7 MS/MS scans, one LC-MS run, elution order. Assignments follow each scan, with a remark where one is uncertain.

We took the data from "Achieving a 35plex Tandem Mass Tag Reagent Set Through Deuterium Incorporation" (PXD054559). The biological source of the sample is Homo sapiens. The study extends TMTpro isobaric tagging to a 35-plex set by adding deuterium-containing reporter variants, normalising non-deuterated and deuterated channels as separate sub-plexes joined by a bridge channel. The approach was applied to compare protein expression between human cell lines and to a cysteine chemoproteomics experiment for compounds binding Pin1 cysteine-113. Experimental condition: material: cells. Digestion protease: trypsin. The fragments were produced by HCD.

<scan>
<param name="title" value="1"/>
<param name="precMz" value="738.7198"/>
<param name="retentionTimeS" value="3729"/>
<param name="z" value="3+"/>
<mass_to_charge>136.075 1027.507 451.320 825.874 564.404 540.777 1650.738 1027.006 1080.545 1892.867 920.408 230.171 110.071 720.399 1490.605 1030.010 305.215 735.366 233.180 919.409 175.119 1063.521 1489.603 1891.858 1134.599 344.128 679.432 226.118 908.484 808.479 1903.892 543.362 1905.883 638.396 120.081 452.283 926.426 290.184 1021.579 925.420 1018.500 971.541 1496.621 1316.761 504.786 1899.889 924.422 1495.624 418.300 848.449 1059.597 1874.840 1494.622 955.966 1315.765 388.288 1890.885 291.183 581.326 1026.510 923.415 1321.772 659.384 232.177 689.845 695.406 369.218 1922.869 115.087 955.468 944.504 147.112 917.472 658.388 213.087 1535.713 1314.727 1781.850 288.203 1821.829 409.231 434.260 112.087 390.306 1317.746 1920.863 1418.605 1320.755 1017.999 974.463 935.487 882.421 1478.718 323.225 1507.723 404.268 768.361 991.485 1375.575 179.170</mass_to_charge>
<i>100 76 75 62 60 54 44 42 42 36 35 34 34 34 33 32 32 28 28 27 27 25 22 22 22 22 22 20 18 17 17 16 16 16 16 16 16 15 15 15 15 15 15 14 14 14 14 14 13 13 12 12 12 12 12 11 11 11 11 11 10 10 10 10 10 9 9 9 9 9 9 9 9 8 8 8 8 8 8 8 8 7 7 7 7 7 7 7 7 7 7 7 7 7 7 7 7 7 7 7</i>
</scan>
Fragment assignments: 451.320 y1 | 564.404 y2 | 679.432 y3 | 808.479 y4 | 971.541 y5 | 1134.599 y6 | 452.283 b1 | 581.326 b2 | 369.218 b3(2+) | 1080.545 b6 | 540.777 b6(2+) | 1535.713 b9 | 768.361 b9(2+) | 1650.738 b10 | 825.874 b10(2+) | 882.421 b11(2+) | 720.399 b3-17 | 409.231 b4-17(2+) | 1063.521 b6-17 | 1507.723 a9 | 344.128 internal PMD | 112.087 immonium R-17 | 120.081 immonium F | 136.075 immonium Y | 305.215 intact tag
Top candidate: [TMTpro]-FERPMDYYEDLK[TMTpro]
Assignment confidence: 99%
Modifications: a TMTpro tag on the N-terminus and a TMTpro tag on K12 | Molecular formula: C89[13C]14H154N18[15N]4O29S | Organism: Homo sapiens | Measured neutral mass: 2213.138 Da | Order not shown by the fragments: P4-D6

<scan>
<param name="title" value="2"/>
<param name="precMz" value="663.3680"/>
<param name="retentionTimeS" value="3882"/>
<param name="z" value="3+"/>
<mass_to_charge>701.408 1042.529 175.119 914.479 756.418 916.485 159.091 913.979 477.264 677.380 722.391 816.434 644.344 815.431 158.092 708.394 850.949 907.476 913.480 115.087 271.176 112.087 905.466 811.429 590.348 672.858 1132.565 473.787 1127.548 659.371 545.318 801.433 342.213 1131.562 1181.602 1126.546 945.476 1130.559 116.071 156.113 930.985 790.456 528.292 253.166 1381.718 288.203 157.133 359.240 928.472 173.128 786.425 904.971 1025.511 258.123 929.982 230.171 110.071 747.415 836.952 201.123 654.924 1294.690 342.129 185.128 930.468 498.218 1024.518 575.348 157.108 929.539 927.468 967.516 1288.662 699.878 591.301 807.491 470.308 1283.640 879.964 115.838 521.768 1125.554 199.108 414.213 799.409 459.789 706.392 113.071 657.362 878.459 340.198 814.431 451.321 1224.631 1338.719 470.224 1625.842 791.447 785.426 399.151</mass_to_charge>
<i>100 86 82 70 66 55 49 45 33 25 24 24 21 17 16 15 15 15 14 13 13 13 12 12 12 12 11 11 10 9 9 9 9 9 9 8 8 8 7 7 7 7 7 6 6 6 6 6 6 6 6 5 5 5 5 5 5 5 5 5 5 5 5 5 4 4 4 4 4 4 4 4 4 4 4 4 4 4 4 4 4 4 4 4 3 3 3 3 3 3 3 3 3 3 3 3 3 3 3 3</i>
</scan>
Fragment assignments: 175.119 y1 | 288.203 y2 | 359.240 y3 | 545.318 y4 | 701.408 y6 | 816.434 y7 | 945.476 y8 | 1042.529 y9 | 521.768 y9(2+) | 699.878 y12(2+) | 756.418 y13(2+) | 477.264 b2 | 590.348 b3 | 677.380 b4 | 790.456 b5 | 473.787 b6(2+) | 644.344 b9(2+) | 672.858 b10(2+) | 722.391 b11(2+) | 815.431 b12(2+) | 850.949 b13(2+) | 157.108 y1-18 | 158.092 y1-17 | 271.176 y2-17 | 342.213 y3-17 | 528.292 y4-17 | 799.409 y7-17 | 927.468 y8-18 | 1024.518 y9-18 | 1025.511 y9-17 | 1181.602 y10-17 | 591.301 y10-17(2+) | 1294.690 y11-17 | 1381.718 y12-17 | 747.415 y13-18(2+) | 659.371 b4-18 | 929.539 b6-17 | 657.362 p-18(3+) | 157.133 internal AL-28 | 173.128 internal LS-28 | 185.128 internal AL | 201.123 internal LS | 258.123 internal WA | 342.129 internal PED | 399.151 internal PEDG | 414.213 internal GVWA | 470.308 internal LSLR | 498.218 internal PEDGV | 112.087 immonium R-17 | 159.091 immonium W
Top candidate: [TMTpro]-GDLSLRPEDGVWALR
Assignment confidence: 99%
Modifications: a TMTpro tag on the N-terminus | Molecular formula: C82[13C]7H143N23[15N]2O26 | Organism: Homo sapiens | Measured neutral mass: 1987.082 Da | Order not shown by the fragments: G1-D2

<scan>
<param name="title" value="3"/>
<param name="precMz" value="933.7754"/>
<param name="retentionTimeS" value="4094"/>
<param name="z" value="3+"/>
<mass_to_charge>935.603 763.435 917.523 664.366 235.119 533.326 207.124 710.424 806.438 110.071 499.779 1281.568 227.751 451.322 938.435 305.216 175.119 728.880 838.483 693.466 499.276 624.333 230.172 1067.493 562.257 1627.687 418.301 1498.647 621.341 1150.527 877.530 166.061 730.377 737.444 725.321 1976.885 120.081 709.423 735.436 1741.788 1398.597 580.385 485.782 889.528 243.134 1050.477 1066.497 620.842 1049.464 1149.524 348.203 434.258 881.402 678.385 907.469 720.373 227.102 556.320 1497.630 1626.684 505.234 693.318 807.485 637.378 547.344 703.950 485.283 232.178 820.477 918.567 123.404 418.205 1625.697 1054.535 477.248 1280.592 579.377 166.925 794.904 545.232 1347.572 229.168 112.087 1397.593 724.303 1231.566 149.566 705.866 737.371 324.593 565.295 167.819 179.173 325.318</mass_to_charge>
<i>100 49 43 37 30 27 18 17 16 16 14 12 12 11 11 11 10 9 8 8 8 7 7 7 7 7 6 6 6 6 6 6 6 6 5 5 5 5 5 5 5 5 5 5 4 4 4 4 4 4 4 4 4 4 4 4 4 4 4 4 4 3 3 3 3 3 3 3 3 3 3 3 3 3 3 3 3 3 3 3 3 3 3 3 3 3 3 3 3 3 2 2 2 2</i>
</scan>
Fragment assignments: 175.119 y1 | 418.205 y4 | 505.234 y5 | 562.257 y6 | 725.321 y7 | 881.402 y9 | 938.435 y10 | 1066.497 y11 | 418.301 b1 | 533.326 b2 | 664.366 b3 | 763.435 b4 | 499.276 b6(2+) | 545.232 y6-17 | 1049.464 y11-17 | 735.436 a4 | 348.203 internal PHL | 477.248 internal PHLE | 693.318 internal PHLETD | 110.071 immonium H | 112.087 immonium R-17 | 305.216 intact tag
Top candidate: [TMTpro]-LDMVPHLETDM[Oxidation]MQGGVYGSGGER
Assignment confidence: 50%
Other contenders: [TMTpro]-LDMVPHLETDMM[Oxidation]QGGVYGSGGER, probability 50%
Organism: Homo sapiens | Measured neutral mass: 2798.304 Da

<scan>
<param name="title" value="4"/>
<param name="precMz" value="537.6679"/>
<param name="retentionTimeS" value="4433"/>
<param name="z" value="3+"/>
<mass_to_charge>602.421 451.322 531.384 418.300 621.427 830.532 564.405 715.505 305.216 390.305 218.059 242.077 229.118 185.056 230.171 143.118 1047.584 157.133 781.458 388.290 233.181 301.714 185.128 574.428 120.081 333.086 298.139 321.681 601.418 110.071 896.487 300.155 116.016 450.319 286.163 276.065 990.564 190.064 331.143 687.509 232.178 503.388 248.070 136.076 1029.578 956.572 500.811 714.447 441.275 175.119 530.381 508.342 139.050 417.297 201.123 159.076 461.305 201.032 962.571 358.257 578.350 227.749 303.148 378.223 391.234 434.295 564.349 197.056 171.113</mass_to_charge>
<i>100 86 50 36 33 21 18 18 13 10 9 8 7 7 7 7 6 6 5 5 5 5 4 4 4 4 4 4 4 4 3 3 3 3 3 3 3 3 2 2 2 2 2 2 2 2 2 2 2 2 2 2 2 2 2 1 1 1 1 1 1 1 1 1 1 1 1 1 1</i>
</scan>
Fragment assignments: 451.322 y1 | 564.405 y2 | 621.427 y3 | 781.458 y4 | 391.234 y4(2+) | 896.487 y5 | 418.300 b1 | 531.384 b2 | 602.421 b3 | 715.505 b4 | 830.532 b5 | 990.564 b6 | 1047.584 b7 | 434.295 y1-17 | 1029.578 b7-18 | 390.305 a1 | 503.388 a2 | 574.428 a3 | 687.509 a4 | 962.571 a6 | 143.118 internal GL-28 | 157.133 internal LA-28 | 171.113 internal GL | 185.128 internal LA | 190.064 internal C[Carbamidomethyl]G-28 | 201.123 internal LD-28 | 218.059 internal C[Carbamidomethyl]G | 229.118 internal LD | 248.070 internal DC[Carbamidomethyl]-28 | 276.065 internal DC[Carbamidomethyl] | 300.155 internal ALD | 331.143 internal C[Carbamidomethyl]GL | 333.086 internal DC[Carbamidomethyl]G | 305.216 intact tag
Top candidate: [TMTpro]-ILALDC[Carbamidomethyl]GLK[TMTpro]
Assignment confidence: 99%
Modifications: a TMTpro tag on the N-terminus, carbamidomethylation on C6 and a TMTpro tag on K9 | Molecular formula: C60[13C]14H129N13[15N]4O19S | Organism: Homo sapiens | Measured neutral mass: 1609.982 Da | Order not shown by the fragments: none

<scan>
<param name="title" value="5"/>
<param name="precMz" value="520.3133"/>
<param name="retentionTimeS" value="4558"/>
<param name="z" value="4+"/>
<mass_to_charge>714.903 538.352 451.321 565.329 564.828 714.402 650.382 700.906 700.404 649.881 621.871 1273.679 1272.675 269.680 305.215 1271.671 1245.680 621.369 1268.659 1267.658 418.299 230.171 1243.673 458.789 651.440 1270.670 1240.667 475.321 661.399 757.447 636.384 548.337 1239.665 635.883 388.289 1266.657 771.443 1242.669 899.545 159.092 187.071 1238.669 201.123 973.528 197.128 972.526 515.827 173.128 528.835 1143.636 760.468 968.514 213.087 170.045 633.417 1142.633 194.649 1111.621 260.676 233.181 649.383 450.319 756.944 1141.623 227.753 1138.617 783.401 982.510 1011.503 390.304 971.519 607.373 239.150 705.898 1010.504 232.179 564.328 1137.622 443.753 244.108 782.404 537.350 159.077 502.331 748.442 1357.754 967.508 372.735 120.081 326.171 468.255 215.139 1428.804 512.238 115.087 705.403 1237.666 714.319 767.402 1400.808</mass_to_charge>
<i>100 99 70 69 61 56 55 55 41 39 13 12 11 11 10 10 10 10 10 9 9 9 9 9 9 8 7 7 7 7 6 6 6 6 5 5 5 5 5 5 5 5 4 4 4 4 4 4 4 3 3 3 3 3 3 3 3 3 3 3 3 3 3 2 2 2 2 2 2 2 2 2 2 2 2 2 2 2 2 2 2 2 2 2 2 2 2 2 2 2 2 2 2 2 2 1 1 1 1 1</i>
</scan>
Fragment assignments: 451.321 y1 | 538.352 y2 | 269.680 y2(2+) | 651.440 y3 | 418.299 b1 | 475.321 b2 | 661.399 b3 | 760.468 b4 | 458.789 b5(2+) | 564.828 b7(2+) | 621.369 b8(2+) | 649.881 b9(2+) | 714.402 b10(2+) | 260.676 y2-18(2+) | 1400.808 y10-17 | 700.906 y10-17(2+) | 899.545 b5-17 | 1111.621 b7-17 | 705.403 b10-18(2+) | 390.304 a1 | 159.077 internal GE-28 | 173.128 internal LS-28 | 187.071 internal GE | 201.123 internal LS | 213.087 internal PD | 244.108 internal GW | 326.171 internal PDL | 468.255 internal VRPD | 512.238 internal PDLGE | 159.092 immonium W | 305.215 intact tag | 565.329 b7(2+)+i | 621.871 b8(2+)+i | 650.382 b9(2+)+i | 705.898 b10-18(2+)+i
Top candidate: [TMTpro]-LGWVRPDLGELSK[TMTpro]
Assignment confidence: 99%
Modifications: a TMTpro tag on the N-terminus and a TMTpro tag on K13 | Molecular formula: C83[13C]14H158N20[15N]4O25 | Organism: Homo sapiens | Measured neutral mass: 2077.224 Da | Order not shown by the fragments: P6-D7

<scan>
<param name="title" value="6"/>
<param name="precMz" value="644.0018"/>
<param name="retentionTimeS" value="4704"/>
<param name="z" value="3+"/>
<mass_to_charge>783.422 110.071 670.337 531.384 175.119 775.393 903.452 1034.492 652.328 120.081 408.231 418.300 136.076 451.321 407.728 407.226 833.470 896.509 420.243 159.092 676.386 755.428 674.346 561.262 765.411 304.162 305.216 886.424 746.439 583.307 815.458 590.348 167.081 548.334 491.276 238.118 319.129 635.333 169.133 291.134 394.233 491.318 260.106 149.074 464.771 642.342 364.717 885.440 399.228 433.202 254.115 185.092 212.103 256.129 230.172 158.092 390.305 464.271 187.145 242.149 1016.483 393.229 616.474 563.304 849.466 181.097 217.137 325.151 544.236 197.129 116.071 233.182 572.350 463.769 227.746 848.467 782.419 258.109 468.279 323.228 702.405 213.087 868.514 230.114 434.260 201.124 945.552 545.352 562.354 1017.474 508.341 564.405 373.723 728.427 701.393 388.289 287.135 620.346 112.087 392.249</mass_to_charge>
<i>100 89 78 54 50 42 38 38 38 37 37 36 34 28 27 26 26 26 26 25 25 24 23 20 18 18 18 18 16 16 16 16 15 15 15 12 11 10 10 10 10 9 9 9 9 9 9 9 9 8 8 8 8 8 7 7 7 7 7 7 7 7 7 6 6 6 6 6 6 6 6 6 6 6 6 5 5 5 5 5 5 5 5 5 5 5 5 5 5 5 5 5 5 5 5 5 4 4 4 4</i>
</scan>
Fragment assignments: 175.119 y1 | 304.162 y2 | 433.202 y3 | 561.262 y4 | 674.346 y5 | 775.393 y6 | 903.452 y7 | 1034.492 y8 | 420.243 b1 | 583.307 b2 | 670.337 b3 | 783.422 b4 | 896.509 b5 | 158.092 y1-17 | 287.135 y2-17 | 544.236 y4-17 | 885.440 y7-18 | 886.424 y7-17 | 1016.483 y8-18 | 1017.474 y8-17 | 652.328 b3-18 | 765.411 b4-18 | 392.249 a1 | 642.342 a3 | 755.428 a4 | 868.514 a5 | 201.124 internal SL | 212.103 internal QT-18 | 230.114 internal QT | 242.149 internal LQ | 258.109 internal QE | 260.106 internal MQ | 112.087 immonium R-17 | 136.076 immonium Y | 305.216 intact tag
Top candidate: [TMTpro]-DYSLIMQTLQEER
Assignment confidence: 99%
Modifications: a TMTpro tag on the N-terminus | Molecular formula: C77[13C]7H137N19[15N]2O28S | Organism: Homo sapiens | Measured neutral mass: 1928.984 Da | Order not shown by the fragments: none

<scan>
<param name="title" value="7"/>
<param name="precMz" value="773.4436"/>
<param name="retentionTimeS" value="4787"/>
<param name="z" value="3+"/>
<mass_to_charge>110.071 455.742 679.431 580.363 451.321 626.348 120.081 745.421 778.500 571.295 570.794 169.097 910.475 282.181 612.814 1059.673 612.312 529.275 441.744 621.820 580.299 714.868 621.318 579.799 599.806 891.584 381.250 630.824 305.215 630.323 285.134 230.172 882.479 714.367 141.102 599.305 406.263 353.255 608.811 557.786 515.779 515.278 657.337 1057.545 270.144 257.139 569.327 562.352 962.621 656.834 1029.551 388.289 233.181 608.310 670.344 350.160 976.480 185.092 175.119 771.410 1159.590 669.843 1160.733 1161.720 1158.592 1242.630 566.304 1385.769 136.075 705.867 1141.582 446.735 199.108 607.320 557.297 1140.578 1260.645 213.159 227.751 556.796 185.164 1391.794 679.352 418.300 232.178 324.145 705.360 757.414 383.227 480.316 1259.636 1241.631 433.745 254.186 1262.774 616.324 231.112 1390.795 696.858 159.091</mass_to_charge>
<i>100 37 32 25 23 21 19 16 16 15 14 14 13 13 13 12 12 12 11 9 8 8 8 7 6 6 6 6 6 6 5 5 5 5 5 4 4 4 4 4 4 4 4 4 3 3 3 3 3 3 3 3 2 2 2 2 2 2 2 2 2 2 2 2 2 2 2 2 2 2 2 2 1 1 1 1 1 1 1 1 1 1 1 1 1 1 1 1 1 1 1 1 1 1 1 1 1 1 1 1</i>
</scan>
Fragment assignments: 451.321 y1 | 580.363 y2 | 679.431 y3 | 778.500 y4 | 891.584 y5 | 962.621 y6 | 1059.673 y7 | 406.263 b1 | 569.327 b2 | 626.348 b3 | 910.475 b5 | 455.742 b5(2+) | 1057.545 b6 | 529.275 b6(2+) | 1158.592 b7 | 579.799 b7(2+) | 1259.636 b8 | 630.323 b8(2+) | 714.367 b10(2+) | 562.352 y2-18 | 446.735 b5-18(2+) | 1140.578 b7-18 | 570.794 b7-18(2+) | 1241.631 b8-18 | 621.318 b8-18(2+) | 669.843 b9-18(2+) | 705.360 b10-18(2+) | 882.479 a5 | 1029.551 a6 | 141.102 internal PA-28 | 169.097 internal PA | 185.164 internal LV-28 | 199.108 internal TP | 213.159 internal LV | 257.139 internal FH-28 | 270.144 internal TPA | 282.181 internal PAL | 285.134 internal FH | 381.250 internal PALV | 383.227 internal TPAL | 480.316 internal PALVV | 110.071 immonium H | 120.081 immonium F | 136.075 immonium Y | 305.215 intact tag | 571.295 b7-18(2+)+i | 580.299 b7(2+)+i | 621.820 b8-18(2+)+i | 630.824 b8(2+)+i | 670.344 b9-18(2+)+i | 705.867 b10-18(2+)+i | 714.868 b10(2+)+i | 1141.582 b7-18+i | 1159.590 b7+i | 1242.630 b8-18+i | 1260.645 b8+i
Top candidate: [TMTpro]-TYGFHFTTPALVVEK[TMTpro]
Assignment confidence: 99%
Modifications: a TMTpro tag on the N-terminus and a TMTpro tag on K15 | Molecular formula: C98[13C]14H170N20[15N]4O28 | Organism: Homo sapiens | Measured neutral mass: 2317.309 Da | Order not shown by the fragments: F4-H5